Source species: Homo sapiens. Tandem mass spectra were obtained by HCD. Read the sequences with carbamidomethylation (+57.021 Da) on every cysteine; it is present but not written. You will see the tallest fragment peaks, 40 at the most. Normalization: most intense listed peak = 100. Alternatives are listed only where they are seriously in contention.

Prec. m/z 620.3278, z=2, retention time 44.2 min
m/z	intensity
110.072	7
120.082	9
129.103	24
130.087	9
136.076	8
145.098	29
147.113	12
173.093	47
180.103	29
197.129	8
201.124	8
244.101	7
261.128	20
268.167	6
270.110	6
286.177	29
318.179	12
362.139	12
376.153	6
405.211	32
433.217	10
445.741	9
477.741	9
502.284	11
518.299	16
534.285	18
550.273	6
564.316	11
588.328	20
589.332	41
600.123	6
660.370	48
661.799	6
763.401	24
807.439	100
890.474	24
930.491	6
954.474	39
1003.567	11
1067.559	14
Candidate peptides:
1. TALM[+15.9949]FAALSGNK - 0.99
Modifications: oxidation on M4 | Chemical formula: C54H90N14O17S | Mass error: +6.6 ppm | Share of listed intensity explained: 81% | Protein: Ankyrin repeat and MYND domain-containing protein 2 (ANKMY2, Q8IV38) | Position in protein: 82-93 | Order taken from the database: T1-A2, G10-N11
Assignments: 147.11 is y1, 318.18 is y3, 405.21 is y4, 518.30 is y5, 589.33 is y6, 660.37 is y7, 807.44 is y8, 954.47 is y9, 477.74 is y9^2+, 1067.56 is y10, 534.29 is y10^2+, 173.09 is b2, 286.18 is b3, 433.22 is b4, 129.10 is y1-H2O, 130.09 is y1-NH3, 890.47 is y9-CH4SO, 445.74 is y9-CH4SO^2+, 1003.57 is y10-CH4SO, 502.28 is y10-CH4SO^2+, 268.17 is b3-H2O, 145.10 is a2, 588.33 is p-CH4SO^2+, 201.12 is int(LS), 261.13 is int(LM[+15.9949]), 120.08 is F immonium